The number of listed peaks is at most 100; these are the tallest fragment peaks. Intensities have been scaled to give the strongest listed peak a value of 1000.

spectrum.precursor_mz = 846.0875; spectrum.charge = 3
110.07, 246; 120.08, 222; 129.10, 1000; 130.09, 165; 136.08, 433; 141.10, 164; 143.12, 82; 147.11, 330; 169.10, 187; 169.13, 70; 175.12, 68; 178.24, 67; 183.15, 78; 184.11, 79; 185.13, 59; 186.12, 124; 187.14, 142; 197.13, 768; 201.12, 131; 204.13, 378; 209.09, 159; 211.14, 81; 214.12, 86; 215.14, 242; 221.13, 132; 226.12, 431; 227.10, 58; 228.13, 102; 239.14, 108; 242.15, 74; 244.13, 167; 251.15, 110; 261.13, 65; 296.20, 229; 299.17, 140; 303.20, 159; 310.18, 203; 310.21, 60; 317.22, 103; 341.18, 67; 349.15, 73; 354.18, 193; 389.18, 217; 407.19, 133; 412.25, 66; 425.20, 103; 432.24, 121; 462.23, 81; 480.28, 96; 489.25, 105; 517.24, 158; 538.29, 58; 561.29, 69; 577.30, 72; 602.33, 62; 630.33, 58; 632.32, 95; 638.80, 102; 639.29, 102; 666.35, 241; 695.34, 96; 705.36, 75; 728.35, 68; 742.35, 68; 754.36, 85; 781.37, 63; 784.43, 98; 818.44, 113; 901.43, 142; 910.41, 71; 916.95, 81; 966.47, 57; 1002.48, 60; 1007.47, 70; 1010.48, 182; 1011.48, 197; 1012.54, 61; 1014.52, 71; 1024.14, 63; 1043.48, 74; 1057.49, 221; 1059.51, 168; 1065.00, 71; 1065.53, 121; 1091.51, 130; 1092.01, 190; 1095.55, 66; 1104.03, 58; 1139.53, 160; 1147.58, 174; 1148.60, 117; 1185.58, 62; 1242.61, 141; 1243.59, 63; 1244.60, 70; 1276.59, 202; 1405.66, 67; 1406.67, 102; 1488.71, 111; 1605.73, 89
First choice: DKYGLQLLTDIHESYQAEEVGK [secure]
Formula: C112H174N28O39; Calculated mass: 2535.2493 Da; Mass error: -3.4 ppm; Explained intensity: 41%; Bonds covered: 16 of 21
Fragment assignments:
110.07	Imm-H
129.10	y1-18
130.09	y1-17
136.08	Imm-Y
147.11	y1
186.12	y2-18
204.13	y2
226.12	b2-18
227.10	b2-17
244.13	b2
303.20	y3
389.18	b3-18
407.19	b3
432.24	y4
462.23	int. YGLQ
561.29	y5
577.30	b5
632.32	y6
638.80	y11(2+)
639.29	y11(2+) isotope
695.34	y12(2+)
705.36	b6
818.44	b7
1010.48	y9
1011.48	y9 isotope
1065.53	y19(2+)
1139.53	y10
1276.59	y11
1605.73	y14
Likely also present: VQALEEANNDLENKIQDWYDK/3 at m/z 845.74, with b2 228.13, b3 299.17, b4 412.25, y3 425.20, y8 1095.55

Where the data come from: The origin of the sample is Prevotella intermedia ATCC 25611 = DSM 20706. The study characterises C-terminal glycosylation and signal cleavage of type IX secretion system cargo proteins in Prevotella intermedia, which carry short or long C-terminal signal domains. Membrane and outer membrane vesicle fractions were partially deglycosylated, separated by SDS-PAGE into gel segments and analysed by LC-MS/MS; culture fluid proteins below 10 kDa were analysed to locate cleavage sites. Recorded for this sample: strain: ATCC 25611; medium: brain-heart infusion and tryptic soy broth with hemin, vitamin K and cysteine; time: 24 h growth. Protease used: trypsin. Instrument = Orbitrap Fusion Lumos.